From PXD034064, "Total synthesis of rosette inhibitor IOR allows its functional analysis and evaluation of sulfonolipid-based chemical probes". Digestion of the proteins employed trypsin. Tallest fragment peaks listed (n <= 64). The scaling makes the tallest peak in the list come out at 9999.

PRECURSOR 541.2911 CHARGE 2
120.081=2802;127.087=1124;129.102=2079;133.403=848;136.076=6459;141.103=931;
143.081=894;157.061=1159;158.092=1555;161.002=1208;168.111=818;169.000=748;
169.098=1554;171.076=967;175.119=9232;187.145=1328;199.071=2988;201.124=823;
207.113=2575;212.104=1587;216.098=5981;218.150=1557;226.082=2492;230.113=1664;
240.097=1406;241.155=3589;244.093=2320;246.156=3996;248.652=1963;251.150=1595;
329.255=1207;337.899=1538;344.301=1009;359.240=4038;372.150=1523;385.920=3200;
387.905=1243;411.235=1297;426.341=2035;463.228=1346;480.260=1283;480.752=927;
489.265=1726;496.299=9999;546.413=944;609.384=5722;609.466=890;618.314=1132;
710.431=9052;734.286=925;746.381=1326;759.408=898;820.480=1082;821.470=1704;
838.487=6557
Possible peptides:
1. NEQTIHIAR - 0.99
Modifications: none
Calculated mass: 1080.5676 Da
Precursor error: +0.0 ppm
Explained intensity: 57%
Bond coverage: 7 of 8
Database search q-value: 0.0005
From protein: Small-subunit processome Utp12 domain-containing protein (PTSG_13095, F2UPW9)
Position in protein: 330-338
Species: Salpingoeca rosetta
Observed mass: 1080.568 Da
Stretches of unproven order: N1-E2
Peaks accounted for:
| m/z | ion |
|---|---|
| 496.30 | y4 |
| 175.12 | y1 |
| 710.43 | y6 |
| 838.49 | y7 |
| 216.10 | a2 |
| 609.38 | y5 |
| 359.24 | y3 |
| 246.16 | y2 |
| 226.08 | b2-H2O |
| 244.09 | b2 |
| 248.65 | y4^2 |
| 821.47 | y7-NH3 |
| 230.11 | internal QT |
| 251.15 | internal IH |
| 212.10 | internal QT-H2O |
| 158.09 | y1-NH3 |
| 372.15 | b3 |
| 411.24 | y7-NH3^2 |
| 480.26 | internal QTIH |
| 820.48 | y7-H2O |